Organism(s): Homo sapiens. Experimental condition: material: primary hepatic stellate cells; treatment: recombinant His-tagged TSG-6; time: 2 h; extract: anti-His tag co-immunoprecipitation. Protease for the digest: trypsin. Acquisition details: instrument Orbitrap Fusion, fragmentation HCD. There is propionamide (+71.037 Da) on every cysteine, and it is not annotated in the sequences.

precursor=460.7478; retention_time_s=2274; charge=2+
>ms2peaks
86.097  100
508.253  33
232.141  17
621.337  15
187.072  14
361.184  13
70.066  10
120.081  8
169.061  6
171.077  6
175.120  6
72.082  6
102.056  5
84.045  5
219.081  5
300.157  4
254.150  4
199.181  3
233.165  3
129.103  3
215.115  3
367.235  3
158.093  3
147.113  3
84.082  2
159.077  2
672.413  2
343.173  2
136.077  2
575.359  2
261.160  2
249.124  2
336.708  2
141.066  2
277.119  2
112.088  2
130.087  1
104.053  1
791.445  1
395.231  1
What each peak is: 86.097: L/I immonium, 508.253: y4, 232.141: y2, 621.337: y5, 187.072: b2, 361.184: y3, 120.081: F immonium, 169.061: b2-H2O, 175.120: y1, 102.056: a1, 84.045: E-H2O immonium, 300.157: b3, 233.165: int LF-CO, 215.115: y2-NH3, 158.093: y1-NH3, 159.077: a2, 343.173: y3-H2O, 261.160: int LF, 249.124: int FE-CO, 277.119: int FE, 112.088: R-NH3 immonium, 791.445: y7, 395.231: b4-H2O
Interpretation: EGLLFEGR
Est. probability: 0.99
PTMs: none; Molecular formula: C41H65N11O13; Intensity explained: 82%; Bond coverage: 7 of 7; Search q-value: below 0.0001; Source protein: Hexokinase-1 (HK1, P19367)